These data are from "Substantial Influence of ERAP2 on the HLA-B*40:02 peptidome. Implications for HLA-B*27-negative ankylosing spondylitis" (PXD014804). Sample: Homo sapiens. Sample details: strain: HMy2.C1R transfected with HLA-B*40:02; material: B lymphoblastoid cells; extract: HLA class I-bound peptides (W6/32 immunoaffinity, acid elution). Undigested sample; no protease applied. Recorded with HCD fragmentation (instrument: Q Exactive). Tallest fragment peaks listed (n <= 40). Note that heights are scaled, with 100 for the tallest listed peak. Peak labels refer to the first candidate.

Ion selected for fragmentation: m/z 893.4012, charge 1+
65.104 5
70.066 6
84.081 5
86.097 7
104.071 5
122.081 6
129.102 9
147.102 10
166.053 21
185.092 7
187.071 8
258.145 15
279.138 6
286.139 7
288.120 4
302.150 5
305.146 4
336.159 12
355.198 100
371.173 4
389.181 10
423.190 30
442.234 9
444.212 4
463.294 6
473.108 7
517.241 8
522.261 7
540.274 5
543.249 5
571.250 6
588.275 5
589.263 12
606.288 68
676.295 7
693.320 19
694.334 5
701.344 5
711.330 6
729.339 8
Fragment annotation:
70.066 immonium P
288.120 b3
302.150 internal-PGF
305.146 y3
389.181 internal-SPGF
517.241 internal-PGFSQ
571.250 b6-H2O
588.275 y6-H2O
589.263 b6
606.288 y6
676.295 b7
693.320 y7
Putative IDs:
1) AESPGFSQA [99%]
Calculated monoisotopic mass: 892.3927 Da; Error: +1.4 ppm; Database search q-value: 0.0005; Source protein: F-BAR and double SH3 domains protein 2 (FCHSD2, O94868); Protein positions: 691-699; Protein's organism: Homo sapiens; Measured neutral mass: 892.394 Da; Residues the ladder does not order: A1-E2, P4-F6, Q8-A9
Probably co-isolated: GEGEVSGLM[Oxidation] (1+), giving y1 166.053, b2 187.071, y2 279.138, y3 336.159, y4 423.190, y5 522.261, b8 729.339